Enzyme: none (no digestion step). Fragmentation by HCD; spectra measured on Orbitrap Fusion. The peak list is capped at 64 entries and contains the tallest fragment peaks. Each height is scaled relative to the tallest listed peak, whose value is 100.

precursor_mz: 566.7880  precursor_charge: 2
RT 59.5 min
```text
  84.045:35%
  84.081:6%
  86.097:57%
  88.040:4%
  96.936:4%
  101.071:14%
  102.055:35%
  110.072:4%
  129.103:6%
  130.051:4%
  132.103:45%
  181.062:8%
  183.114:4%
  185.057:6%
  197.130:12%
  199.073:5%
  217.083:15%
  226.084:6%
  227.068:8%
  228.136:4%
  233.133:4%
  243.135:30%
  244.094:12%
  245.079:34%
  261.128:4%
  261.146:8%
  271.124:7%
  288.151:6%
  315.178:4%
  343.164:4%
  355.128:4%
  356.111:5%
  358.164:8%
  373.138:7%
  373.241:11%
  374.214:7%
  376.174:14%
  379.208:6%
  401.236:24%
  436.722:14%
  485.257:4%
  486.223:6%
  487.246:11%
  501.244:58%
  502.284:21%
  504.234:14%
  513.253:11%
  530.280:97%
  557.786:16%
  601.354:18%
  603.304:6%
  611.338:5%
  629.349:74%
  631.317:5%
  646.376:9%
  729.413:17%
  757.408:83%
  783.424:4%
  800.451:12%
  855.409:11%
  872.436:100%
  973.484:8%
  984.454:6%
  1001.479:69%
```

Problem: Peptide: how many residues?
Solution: It contains 9 residues.

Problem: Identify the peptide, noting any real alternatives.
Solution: RMIEVQDEL, 99%

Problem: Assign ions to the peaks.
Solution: y(1) (132.103); y(2) (261.146); y(3) (376.174); y(4) (504.234); y(5) (603.304); b(2) (288.151); b(3) (401.236); b(4) (530.280); b(5) (629.349); b(5)^2+ (315.178); b(6) (757.408); b(6)^2+ (379.208); b(7) (872.436); b(7)^2+ (436.722); b(8) (1001.479); b(8)^2+ (501.244); y(2)-H2O (243.135); y(3)-H2O (358.164); y(4)-H2O (486.223); b(2)-NH3 (271.124); b(4)-NH3 (513.253); b(5)-H2O (611.338); b(7)-NH3 (855.409); b(8)-NH3 (984.454); a(3) (373.241); a(4) (502.284); a(5) (601.354); a(6) (729.413); a(8) (973.484); precursor-H2O^2+ (557.786); int. DE-CO (217.083); int. DE-H2O (227.068); int. VQ (228.136); int. QD (244.094); int. DE (245.079); int. VQD (343.164); int. QDE-H2O (355.128); int. QDE (373.138); Imm-E-H2O (84.045); Imm-L/I (86.097); Imm-D (88.040); Imm-Q (101.071); Imm-E (102.055)

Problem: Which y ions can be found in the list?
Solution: y1, y2, y3, y4 and y5.

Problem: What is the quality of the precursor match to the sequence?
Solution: Theoretical m/z = 566.7870, thus error = +1.8 ppm.

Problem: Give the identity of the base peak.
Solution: mz=872.436; ion=b(7); description=the first 7 residues (RMIEVQD), charge 1+